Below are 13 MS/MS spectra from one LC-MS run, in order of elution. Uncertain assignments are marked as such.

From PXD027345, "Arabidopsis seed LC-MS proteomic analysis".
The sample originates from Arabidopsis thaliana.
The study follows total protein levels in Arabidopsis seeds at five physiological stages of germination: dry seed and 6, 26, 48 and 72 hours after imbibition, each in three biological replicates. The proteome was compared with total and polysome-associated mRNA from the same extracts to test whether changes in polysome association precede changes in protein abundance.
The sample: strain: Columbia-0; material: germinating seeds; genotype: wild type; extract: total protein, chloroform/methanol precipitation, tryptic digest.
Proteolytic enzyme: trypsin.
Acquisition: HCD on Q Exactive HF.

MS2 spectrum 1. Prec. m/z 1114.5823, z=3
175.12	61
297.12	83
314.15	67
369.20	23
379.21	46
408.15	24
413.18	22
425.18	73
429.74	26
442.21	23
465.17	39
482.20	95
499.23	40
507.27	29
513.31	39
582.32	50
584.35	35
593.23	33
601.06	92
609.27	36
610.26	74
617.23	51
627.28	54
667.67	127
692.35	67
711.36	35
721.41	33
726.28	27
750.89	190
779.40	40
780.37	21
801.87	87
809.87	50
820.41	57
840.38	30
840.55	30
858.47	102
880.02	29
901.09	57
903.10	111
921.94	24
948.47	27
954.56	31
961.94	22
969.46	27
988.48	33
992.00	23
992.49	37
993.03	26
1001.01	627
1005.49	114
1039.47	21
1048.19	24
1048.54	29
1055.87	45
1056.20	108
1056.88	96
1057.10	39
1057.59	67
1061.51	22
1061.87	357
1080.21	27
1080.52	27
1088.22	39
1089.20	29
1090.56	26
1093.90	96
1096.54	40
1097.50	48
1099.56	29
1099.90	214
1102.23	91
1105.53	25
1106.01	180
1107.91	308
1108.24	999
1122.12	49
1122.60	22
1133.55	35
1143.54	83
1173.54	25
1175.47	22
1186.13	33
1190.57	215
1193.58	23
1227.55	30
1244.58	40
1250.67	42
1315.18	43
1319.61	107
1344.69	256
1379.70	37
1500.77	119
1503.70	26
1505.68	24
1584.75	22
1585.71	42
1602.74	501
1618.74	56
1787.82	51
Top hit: VQGPFGVIRPPLRGQRPQEEEEEEGRHGR as its M+2 isotope - 0.90
Mods: none | Intensity explained: 23% | Bond coverage: 11 of 28 | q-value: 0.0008
Fragment assignments:
ion	m/z
y1	175.12
y3	369.20
y5	582.32
y6	711.36
y8	969.46
y10	1227.55
y16++	961.94
y18++	1096.54
y20++	1193.58
b9	954.56
b16++	880.02
b19++	1057.10
b21++	1186.13
b22++	1250.67
b23++	1315.18
b24++	1379.70
precursor-H2O+++	1107.91
precursor-NH3+++	1108.24

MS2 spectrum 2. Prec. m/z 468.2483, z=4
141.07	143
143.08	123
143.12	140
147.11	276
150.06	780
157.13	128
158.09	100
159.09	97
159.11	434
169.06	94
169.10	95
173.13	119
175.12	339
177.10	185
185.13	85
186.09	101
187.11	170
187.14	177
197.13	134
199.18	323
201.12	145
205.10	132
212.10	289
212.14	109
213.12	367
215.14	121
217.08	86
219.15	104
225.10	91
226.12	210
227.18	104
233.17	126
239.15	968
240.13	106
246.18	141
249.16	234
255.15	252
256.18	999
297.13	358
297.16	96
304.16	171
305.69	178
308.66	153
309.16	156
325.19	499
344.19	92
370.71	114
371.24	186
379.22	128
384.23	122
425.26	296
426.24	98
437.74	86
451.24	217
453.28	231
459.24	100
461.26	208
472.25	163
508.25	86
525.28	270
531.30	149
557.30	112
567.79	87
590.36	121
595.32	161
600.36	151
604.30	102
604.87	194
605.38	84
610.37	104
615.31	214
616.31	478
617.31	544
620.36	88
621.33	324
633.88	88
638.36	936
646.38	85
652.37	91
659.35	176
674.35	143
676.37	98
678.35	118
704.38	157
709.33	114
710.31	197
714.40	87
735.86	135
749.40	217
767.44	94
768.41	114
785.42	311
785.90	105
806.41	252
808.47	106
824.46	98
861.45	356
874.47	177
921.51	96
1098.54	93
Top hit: ISVVDKESEDYKMVVK as its M+1 isotope - 0.70; else another sequence or form - 0.30
Fragment assignments:
ion	m/z
y1	147.11
y2	246.18
y3++	173.13
y6	767.44
y6++	384.23
y9	1098.54
y11++	678.35
y12++	735.86
b2	201.12

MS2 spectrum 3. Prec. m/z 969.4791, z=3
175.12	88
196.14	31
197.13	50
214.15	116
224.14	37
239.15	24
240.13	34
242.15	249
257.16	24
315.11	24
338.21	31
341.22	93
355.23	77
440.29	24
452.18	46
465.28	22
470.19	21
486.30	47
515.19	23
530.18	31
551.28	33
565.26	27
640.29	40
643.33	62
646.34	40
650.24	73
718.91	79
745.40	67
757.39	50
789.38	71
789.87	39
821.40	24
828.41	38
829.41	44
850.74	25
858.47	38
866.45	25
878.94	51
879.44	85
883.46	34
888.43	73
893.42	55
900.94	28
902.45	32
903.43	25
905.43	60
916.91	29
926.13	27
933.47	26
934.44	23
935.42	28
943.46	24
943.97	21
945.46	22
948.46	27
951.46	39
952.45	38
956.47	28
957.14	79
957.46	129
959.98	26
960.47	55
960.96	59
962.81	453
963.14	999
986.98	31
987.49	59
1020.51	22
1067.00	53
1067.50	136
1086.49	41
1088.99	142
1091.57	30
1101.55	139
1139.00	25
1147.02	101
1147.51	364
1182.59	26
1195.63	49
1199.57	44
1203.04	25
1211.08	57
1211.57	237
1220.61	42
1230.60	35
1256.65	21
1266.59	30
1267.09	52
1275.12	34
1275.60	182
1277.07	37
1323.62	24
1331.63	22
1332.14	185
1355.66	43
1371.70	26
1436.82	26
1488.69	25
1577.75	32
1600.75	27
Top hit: QLLQKC[Carbamidomethyl]C[Carbamidomethyl]SELRQEEPVC[Carbamidomethyl]VC[Carbamidomethyl]PTLR as its M+3 isotope - 0.98
Mods: carbamidomethylation on C6, carbamidomethylation on C7, carbamidomethylation on C17 and carbamidomethylation on C19 | Intensity explained: 33% | Bond coverage: 14 of 22 | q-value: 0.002
Fragment assignments:
ion	m/z
y1	175.12
y4	486.30
y5	646.34
y6	745.40
y7	905.43
y9	1101.55
y9++	551.28
y10	1230.60
y14++	878.94
y15++	943.46
y16++	986.98
y17++	1067.00
y18++	1147.02
y21++	1331.63
b2	242.15
b3	355.23
b9	1147.51
y8-NH3	987.49
b2-H2O	224.14
b3-NH3	338.21
b4-H2O	465.28
b9-H2O++	565.26
b13-H2O++	828.41
b14-NH3++	893.42
a2	214.15
y14++ isotope	879.44
y17++ isotope	1067.50
y21++ isotope	1332.14

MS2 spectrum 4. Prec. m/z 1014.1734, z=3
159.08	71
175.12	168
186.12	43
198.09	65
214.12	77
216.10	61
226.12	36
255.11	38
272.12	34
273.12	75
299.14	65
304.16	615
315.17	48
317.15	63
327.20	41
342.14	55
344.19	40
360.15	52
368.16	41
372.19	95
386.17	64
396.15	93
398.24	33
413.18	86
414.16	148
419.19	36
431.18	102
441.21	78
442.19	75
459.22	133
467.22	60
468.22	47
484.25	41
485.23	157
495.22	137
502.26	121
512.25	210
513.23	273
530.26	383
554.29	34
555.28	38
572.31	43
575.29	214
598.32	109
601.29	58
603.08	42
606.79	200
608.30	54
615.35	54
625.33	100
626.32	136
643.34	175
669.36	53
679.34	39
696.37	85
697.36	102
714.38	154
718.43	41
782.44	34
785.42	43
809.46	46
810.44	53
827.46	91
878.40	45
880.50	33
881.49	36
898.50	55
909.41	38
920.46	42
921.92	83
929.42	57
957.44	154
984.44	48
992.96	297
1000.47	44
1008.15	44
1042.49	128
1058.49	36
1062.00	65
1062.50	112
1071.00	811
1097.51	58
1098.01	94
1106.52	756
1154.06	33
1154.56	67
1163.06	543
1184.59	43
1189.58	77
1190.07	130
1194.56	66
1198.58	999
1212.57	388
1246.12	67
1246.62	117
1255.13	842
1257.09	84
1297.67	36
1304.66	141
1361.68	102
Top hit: ASGTNVIALAGVAASAQSAADHNATVDRDER as its M+2 isotope - 0.99
Mods: none | Intensity explained: 83% | Bond coverage: 19 of 30 | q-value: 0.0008
Fragment assignments:
ion	m/z
y1	175.12
y2	304.16
y3	419.19
y4	575.29
y10	1212.57
y10++	606.79
y16++	878.40
y17++	921.92
y18++	957.44
y19++	992.96
y20++	1042.49
y21++	1071.00
y22++	1106.52
y23++	1163.06
y24++	1198.58
y25++	1255.13
y26++	1304.66
y27++	1361.68
b2	159.08
b3	216.10
b4	317.15
b6	530.26
b7	643.34
b8	714.38
b9	827.46
b10	898.50
y9-NH3	1058.49
y10-H2O	1194.56
y19-NH3++	984.44
y21-H2O++	1062.00
y21-NH3++	1062.50
y22-H2O++	1097.51
y22-NH3++	1098.01
y23-H2O++	1154.06
y23-NH3++	1154.56
y24-H2O++	1189.58
y24-NH3++	1190.07
y25-H2O++	1246.12
y25-NH3++	1246.62
b3-H2O	198.09
b4-H2O	299.14
b5-H2O	413.18
b5-NH3	414.16
b6-H2O	512.25
b6-NH3	513.23
b7-H2O	625.33
b7-NH3	626.32
b8-H2O	696.37
b8-NH3	697.36
b9-H2O	809.46
b9-NH3	810.44
b10-H2O	880.50
a6	502.26
a7	615.35
internal-NV-CO	186.12
internal-NV	214.12
internal-GTN-H2O	255.11
internal-GTN	273.12
internal-TNV	315.17
internal-NVI	327.20
internal-SGTN	360.15
internal-GTNV	372.19

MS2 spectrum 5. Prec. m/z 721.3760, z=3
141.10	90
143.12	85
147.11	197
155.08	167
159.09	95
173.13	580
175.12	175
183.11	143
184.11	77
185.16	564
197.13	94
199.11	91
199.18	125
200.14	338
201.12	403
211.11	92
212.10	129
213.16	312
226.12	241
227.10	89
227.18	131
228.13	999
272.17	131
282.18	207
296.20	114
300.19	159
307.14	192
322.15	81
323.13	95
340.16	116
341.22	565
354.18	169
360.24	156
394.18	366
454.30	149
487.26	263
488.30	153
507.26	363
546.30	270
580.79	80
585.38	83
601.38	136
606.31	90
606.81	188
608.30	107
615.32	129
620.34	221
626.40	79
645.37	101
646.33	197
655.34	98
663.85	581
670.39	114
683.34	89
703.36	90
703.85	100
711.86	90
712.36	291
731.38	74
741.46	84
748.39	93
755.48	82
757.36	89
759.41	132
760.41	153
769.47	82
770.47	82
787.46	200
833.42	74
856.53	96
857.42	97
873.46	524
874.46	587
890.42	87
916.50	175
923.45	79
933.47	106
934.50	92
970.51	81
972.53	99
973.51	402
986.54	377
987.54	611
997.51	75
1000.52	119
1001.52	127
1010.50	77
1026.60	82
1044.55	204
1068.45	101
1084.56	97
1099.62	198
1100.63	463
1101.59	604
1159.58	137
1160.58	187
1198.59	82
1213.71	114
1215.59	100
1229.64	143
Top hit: unassigned

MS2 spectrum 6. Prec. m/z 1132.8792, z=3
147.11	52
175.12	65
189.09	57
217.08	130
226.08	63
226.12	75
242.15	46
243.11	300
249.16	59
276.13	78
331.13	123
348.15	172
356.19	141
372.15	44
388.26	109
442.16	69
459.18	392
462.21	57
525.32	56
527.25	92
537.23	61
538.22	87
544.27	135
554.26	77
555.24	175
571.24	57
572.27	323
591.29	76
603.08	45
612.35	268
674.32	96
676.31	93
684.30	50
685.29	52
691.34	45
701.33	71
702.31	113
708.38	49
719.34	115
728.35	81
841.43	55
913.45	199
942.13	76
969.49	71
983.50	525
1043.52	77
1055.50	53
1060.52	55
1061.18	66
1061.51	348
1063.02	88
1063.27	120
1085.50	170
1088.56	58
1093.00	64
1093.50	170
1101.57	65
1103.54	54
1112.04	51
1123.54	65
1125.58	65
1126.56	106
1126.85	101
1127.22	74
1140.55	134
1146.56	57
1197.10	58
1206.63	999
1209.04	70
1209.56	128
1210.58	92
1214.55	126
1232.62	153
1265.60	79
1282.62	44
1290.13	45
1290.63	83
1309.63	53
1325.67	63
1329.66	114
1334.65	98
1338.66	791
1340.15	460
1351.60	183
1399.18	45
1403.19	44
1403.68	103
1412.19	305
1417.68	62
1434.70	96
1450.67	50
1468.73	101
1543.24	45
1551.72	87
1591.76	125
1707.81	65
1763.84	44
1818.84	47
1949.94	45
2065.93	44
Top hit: SENQLFPDAIGHHIQGVTVHEGDWDSHGAIK as its M+2 isotope - 0.99
Mods: none | Intensity explained: 51% | Bond coverage: 23 of 30 | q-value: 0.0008
Fragment assignments:
ion	m/z
y1	147.11
y4	388.26
y5	525.32
y6	612.35
y8	913.45
y10	1085.50
y11	1214.55
y12	1351.60
y12++	676.31
y13	1450.67
y14	1551.72
y16	1707.81
y19++	1043.52
y20++	1112.04
y21++	1140.55
y22++	1197.10
y23++	1232.62
y24++	1290.13
y25++	1338.66
y26++	1412.19
y27++	1468.73
b2	217.08
b3	331.13
b4	459.18
b5	572.27
b6	719.34
b12	1309.63
b24++	1334.65
y17-NH3	1818.84
y20-NH3++	1103.54
y25-H2O++	1329.66
y26-H2O++	1403.19
y26-NH3++	1403.68
b4-NH3	442.16
b5-H2O	554.26
b5-NH3	555.24
b6-H2O	701.33
b6-NH3	702.31
b21-H2O++	1146.56
a2	189.09
a5	544.27
a6	691.34
internal-QL	242.15
internal-NQ	243.11
internal-NQL	356.19
internal-PDAIGH	591.29
y24++ isotope	1290.63

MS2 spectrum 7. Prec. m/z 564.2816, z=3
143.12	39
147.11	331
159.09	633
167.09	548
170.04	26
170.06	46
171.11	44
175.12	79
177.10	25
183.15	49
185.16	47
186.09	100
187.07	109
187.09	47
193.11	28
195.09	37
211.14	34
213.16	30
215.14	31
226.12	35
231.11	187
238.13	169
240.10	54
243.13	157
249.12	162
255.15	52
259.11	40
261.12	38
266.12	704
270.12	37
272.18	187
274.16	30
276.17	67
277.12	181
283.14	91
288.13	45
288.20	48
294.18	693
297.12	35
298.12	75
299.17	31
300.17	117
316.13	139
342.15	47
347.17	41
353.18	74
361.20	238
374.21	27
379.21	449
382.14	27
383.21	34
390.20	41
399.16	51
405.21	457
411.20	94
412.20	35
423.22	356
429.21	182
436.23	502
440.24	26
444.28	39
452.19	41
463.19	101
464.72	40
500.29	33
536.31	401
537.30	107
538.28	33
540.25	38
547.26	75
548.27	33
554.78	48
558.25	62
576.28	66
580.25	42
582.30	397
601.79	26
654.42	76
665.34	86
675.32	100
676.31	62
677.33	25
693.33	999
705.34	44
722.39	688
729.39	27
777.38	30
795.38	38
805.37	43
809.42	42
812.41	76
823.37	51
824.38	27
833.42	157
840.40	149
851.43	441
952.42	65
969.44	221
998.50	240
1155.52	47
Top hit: H[Carbamidomethyl]AIGEQFEWIEFK - 0.50; else [Carbamidomethyl]-HAIGEQFEWIEFK - 0.20; else another sequence or form - 0.30
The fragments leave the site open.
Fragment assignments (first sequence):
ion	m/z
y1	147.11
y2	294.18
y3	423.22
y4	536.31
y5	722.39
y6	851.43
y7	998.50
b2	266.12
b3	379.21
b4	436.23
b5++	283.14
b6	693.33
b6++	347.17
b7	840.40
b8	969.44
b9	1155.52
y2-H2O	276.17
y3-H2O	405.21
y5-NH3++	353.18
y6-H2O	833.42
y8-H2O++	554.78
b3-H2O	361.20
b5-H2O	547.26
b6-H2O	675.32
b7-NH3	823.37
b8-NH3	952.42
a1	167.09
a2	238.13
a6	665.34
a7	812.41
internal-IG-CO	143.12
internal-IG	171.11
internal-GE	187.07
internal-IE-CO	215.14
internal-IE	243.13
internal-FE-CO	249.12
internal-FE-H2O	259.11
internal-WI-CO	272.18
internal-FE	277.12
internal-EW-CO	288.13
internal-EW-H2O	298.12
internal-WI	300.17
internal-EW	316.13
internal-IEF	390.20
internal-EWI-H2O	411.20
internal-EWI	429.21
internal-FEW	463.19
internal-EWIE	558.25
internal-FEWI	576.28
imm W	159.09

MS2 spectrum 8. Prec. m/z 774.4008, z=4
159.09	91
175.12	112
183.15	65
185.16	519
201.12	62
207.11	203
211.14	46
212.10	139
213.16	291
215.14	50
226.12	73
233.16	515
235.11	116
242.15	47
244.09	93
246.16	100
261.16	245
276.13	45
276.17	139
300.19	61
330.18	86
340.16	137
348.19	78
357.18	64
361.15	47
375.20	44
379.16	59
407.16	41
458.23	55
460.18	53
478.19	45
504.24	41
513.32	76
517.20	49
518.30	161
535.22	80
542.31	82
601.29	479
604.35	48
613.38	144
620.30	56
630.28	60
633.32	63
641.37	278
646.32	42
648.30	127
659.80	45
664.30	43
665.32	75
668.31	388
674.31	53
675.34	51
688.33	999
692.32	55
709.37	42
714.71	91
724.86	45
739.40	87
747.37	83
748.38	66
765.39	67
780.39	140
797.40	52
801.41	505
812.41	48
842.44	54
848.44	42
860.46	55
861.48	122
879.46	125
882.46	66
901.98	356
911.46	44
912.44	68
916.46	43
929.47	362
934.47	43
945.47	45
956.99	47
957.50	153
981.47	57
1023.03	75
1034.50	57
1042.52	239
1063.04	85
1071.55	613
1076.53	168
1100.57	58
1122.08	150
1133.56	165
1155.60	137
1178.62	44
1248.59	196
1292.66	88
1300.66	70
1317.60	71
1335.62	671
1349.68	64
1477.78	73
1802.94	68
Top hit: IFSFGGELTPNQPIDK[Carboxymethyl]HLYVFDLETR - 0.70; else another sequence or form - 0.30
Fragment assignments:
ion	m/z
y1	175.12
y2	276.17
y4	518.30
y5	633.32
y6	780.39
y7	879.46
y8	1042.52
y9	1155.60
y10	1292.66
y12++	797.40
y21+++	848.44
y22++	1300.66
y23+++	916.46
y24+++	945.47
b2	261.16
b3	348.19
y15-H2O++	957.50
y17-H2O++	1063.04
b3-H2O	330.18
b9-H2O	934.47
a2	233.16
internal-GGE	244.09
internal-PNQ	340.16
internal-GGEL	357.18
internal-PNQPID	665.32

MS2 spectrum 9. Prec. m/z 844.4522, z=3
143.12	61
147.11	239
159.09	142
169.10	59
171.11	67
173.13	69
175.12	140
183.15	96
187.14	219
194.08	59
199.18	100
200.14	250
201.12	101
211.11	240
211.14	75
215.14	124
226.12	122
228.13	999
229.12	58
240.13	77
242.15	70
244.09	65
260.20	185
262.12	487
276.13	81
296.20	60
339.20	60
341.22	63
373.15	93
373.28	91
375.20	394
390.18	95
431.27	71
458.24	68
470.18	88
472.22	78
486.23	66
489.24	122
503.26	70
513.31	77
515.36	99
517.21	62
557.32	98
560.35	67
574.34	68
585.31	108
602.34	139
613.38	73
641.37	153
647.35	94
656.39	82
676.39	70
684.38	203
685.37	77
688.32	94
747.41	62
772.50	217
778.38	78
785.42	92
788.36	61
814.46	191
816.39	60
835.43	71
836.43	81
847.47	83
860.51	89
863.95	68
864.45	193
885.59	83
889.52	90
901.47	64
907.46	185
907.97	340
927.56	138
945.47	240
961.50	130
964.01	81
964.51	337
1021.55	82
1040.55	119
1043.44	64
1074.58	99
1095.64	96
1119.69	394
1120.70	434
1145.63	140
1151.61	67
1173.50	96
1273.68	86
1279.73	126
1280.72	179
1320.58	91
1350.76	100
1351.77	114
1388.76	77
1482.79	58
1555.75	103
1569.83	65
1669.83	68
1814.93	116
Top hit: VQFNIISGTSMAC[Carbamidomethyl]PHISGIAALIK as its M+3 isotope - 0.98
Mods: carbamidomethylation on C13 | Intensity explained: 51% | Bond coverage: 16 of 23 | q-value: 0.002
Fragment assignments:
ion	m/z
y1	147.11
y2	260.20
y3	373.28
y3++	187.14
y5	515.36
y8	772.50
y9	885.59
y11	1119.69
y11++	560.35
y12	1279.73
y13	1350.76
y16++	835.43
y17++	863.95
y18++	907.46
y19++	964.01
b2	228.13
b3	375.20
b4	489.24
b5	602.34
b2-NH3	211.11
b4-NH3	472.22
b5-NH3	585.31
b7-NH3	785.42
a2	200.14
a5	574.34
internal-GIA	242.15
internal-NII	341.22
internal-QFN	390.18
internal-QFNI	503.26
y17++ isotope	864.45
y18++ isotope	907.97
y19++ isotope	964.51
y11 isotope	1120.70
y12 isotope	1280.72
y13 isotope	1351.77

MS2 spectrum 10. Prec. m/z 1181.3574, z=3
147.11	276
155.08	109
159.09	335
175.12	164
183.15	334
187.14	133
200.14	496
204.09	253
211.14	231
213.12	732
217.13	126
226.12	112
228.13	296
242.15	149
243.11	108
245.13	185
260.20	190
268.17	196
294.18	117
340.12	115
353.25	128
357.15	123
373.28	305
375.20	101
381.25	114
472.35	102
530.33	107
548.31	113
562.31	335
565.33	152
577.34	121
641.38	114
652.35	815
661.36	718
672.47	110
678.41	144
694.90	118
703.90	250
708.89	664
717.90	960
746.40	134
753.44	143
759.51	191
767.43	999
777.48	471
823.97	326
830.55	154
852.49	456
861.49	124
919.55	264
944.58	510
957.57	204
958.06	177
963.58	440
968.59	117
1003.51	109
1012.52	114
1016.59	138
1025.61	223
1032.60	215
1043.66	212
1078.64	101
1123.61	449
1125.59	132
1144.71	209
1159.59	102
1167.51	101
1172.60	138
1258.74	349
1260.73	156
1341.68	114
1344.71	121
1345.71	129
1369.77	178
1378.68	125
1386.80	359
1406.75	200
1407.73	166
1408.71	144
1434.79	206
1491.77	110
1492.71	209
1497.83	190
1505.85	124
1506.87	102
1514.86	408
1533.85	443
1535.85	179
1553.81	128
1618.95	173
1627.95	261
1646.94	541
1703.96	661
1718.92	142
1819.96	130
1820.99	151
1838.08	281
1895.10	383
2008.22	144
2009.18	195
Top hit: RTGLHLVSVC[Carbamidomethyl]PTLVLGPILQQNTVNASSLVLLK as its M+1 isotope - 0.99
Mods: carbamidomethylation on C10 | Intensity explained: 64% | Bond coverage: 24 of 32 | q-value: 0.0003
Fragment assignments:
ion	m/z
y1	147.11
y2	260.20
y3	373.28
y3++	187.14
y4	472.35
y6	672.47
y7	759.51
y8	830.55
y9	944.58
y10	1043.66
y11	1144.71
y12	1258.74
y13	1386.80
y14	1514.86
y15	1627.95
y17	1838.08
y17++	919.55
y18	1895.10
b5	565.33
b6	678.41
b7	777.48
b9	963.58
b10	1123.61
b10++	562.31
b12++	661.36
b13	1434.79
b13++	717.90
b14	1533.85
b14++	767.43
b15	1646.94
b15++	823.97
b16	1703.96
b16++	852.49
b18++	957.57
y13-NH3	1369.77
y14-NH3	1497.83
b12-H2O++	652.35
b13-H2O++	708.89
b19-H2O	2009.18
a15	1618.95
internal-GP	155.08
internal-PI-CO	183.15
internal-PI	211.14
internal-LQ	242.15
internal-QN	243.11
internal-LGP	268.17
internal-LGPI	381.25

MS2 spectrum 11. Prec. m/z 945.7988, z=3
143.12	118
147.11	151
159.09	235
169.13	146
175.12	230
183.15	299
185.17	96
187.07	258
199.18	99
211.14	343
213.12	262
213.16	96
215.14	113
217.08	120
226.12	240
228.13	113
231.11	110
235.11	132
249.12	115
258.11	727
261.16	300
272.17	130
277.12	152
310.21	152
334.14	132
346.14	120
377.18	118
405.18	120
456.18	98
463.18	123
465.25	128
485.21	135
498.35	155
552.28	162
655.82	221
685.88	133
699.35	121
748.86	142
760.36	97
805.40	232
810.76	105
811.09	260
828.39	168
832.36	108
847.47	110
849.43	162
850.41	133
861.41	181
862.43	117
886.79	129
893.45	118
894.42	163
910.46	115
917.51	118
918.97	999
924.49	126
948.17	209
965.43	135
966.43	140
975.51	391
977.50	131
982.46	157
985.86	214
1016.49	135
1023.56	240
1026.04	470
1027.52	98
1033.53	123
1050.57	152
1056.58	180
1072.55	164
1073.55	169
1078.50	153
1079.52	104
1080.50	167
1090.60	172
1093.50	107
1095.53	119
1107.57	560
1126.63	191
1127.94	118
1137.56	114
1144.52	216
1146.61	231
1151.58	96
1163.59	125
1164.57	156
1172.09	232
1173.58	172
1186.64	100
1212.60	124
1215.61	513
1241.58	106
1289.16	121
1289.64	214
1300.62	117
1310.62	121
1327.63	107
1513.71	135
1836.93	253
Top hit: AGEFSEYTLPLLWDRIDEFSGFNK as its M+1 isotope - 0.99
Mods: none | Intensity explained: 35% | Bond coverage: 16 of 23 | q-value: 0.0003
Fragment assignments:
ion	m/z
y1	147.11
y2	261.16
y4	465.25
y5	552.28
y6	699.35
y7	828.39
y10	1212.60
y11	1327.63
y12	1513.71
y15	1836.93
y15++	918.97
y16++	975.51
y17++	1026.04
y18++	1107.57
y19++	1172.09
y20++	1215.61
b3	258.11
b4	405.18
y15-NH3++	910.46
a4	377.18
internal-GEF	334.14
imm W	159.09

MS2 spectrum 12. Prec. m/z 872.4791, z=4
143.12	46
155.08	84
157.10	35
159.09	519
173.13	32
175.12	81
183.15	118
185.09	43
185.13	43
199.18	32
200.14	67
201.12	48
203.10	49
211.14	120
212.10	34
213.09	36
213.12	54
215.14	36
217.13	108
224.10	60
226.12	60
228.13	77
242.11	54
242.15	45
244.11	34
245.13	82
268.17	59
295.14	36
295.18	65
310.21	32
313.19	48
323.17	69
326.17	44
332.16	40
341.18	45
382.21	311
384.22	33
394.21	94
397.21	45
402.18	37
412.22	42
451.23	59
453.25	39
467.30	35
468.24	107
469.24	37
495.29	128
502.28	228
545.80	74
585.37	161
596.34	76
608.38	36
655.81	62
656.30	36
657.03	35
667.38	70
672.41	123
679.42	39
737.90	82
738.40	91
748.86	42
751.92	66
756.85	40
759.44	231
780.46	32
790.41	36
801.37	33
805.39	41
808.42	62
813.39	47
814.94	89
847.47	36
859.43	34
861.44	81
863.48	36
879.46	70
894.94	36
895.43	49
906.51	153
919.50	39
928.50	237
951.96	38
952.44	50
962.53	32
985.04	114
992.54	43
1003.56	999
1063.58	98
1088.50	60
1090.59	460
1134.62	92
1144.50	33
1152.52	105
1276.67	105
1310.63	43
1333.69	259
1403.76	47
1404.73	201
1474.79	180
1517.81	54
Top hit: GPSVAGPEIAKPDIAAPGLNILAGWSPFSSPSLLR as its M+1 isotope - 0.99
Mods: none | Intensity explained: 75% | Bond coverage: 22 of 34 | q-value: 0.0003
Fragment assignments:
ion	m/z
y1	175.12
y5	585.37
y6	672.41
y7	759.44
y8	906.51
y9	1003.56
y9++	502.28
y10	1090.59
y10++	545.80
y11	1276.67
y12	1333.69
y13	1404.73
y14	1517.81
b2	155.08
b3	242.11
b4	341.18
b5	412.22
b6	469.24
b9	808.42
b10	879.46
b15	1403.76
b16	1474.79
b16++	737.90
b18++	814.94
b20++	928.50
b21++	985.04
b3-H2O	224.10
b4-H2O	323.17
b5-H2O	394.21
b6-H2O	451.23
b9-H2O	790.41
b20-H2O++	919.50
a4	313.19
a5	384.22
internal-PS-CO	157.10
internal-SL-CO	173.13
internal-PS	185.09
internal-IA	185.13
internal-AK	200.14
internal-SL	201.12
internal-PD	213.09
internal-PF-CO	217.13
internal-AGP	226.12
internal-LN	228.13
internal-LAG	242.15
internal-PF	245.13
internal-PGL	268.17
internal-PDI	326.17
internal-SPF	332.16
internal-PGLN	382.21
internal-GPEI	397.21
internal-AGWS	402.18
internal-PDIAA	468.24
internal-PGLNI	495.29
imm W	159.09
b16++ isotope	738.40

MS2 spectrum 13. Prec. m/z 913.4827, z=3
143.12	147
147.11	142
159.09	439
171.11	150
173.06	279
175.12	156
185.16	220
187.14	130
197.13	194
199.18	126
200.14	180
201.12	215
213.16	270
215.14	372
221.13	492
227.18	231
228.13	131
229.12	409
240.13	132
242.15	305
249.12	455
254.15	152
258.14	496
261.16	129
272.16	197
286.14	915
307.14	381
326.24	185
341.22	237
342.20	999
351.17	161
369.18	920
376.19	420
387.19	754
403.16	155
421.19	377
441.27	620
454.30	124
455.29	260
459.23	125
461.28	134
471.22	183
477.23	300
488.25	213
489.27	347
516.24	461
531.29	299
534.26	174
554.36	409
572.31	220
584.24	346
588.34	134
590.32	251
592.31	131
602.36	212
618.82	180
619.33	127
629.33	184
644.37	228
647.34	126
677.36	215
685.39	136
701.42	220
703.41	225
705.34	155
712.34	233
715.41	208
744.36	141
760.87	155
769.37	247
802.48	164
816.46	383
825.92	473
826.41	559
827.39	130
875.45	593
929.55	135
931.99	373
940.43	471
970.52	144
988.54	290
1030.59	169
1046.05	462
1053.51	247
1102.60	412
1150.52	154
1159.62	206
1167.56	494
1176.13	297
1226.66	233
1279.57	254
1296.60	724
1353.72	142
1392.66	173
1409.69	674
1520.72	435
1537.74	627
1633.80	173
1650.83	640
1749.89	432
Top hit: DGLTFLDLIVIQIENLNNKYNC[Carbamidomethyl]K as its M+1 isotope - 0.99
Mods: carbamidomethylation on C22 | Intensity explained: 76% | Bond coverage: 18 of 22 | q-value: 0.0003
Fragment assignments:
ion	m/z
y1	147.11
y2	307.14
y3	421.19
y5	712.34
y7	940.43
y8	1053.51
y9	1167.56
y10	1296.60
y11	1409.69
y11++	705.34
y12	1537.74
y12++	769.37
y13	1650.83
y13++	825.92
y14	1749.89
y15++	931.99
y17++	1046.05
y18++	1102.60
y19++	1176.13
b2	173.06
b3	286.14
b4	387.19
b5	534.26
b6	647.34
b8	875.45
b9	988.54
y10-NH3	1279.57
y11-NH3	1392.66
y12-NH3	1520.72
y12-NH3++	760.87
y13-NH3	1633.80
b4-H2O	369.18
b5-H2O	516.24
b6-H2O	629.33
b7-H2O	744.36
b9-H2O	970.52
a3	258.14
internal-GL-CO	143.12
internal-GL	171.11
internal-IV-CO	185.16
internal-LT-CO	187.14
internal-LT-H2O	197.13
internal-LI-CO	199.18
internal-NL-CO	200.14
internal-LD-CO	201.12
internal-IV	213.16
internal-LT	215.14
internal-TF-CO	221.13
internal-LI	227.18
internal-NL	228.13
internal-LD	229.12
internal-IQ	242.15
internal-TF	249.12
internal-GLT-H2O	254.15
internal-FL	261.16
internal-GLT	272.16
internal-LIV	326.24
internal-VIQ	341.22
internal-LDL	342.20
internal-FLD	376.19
internal-DLIV	441.27
internal-IVIQ	454.30
internal-LDLI	455.29
internal-ENLN	471.22
internal-TFLD	477.23
internal-FLDL	489.27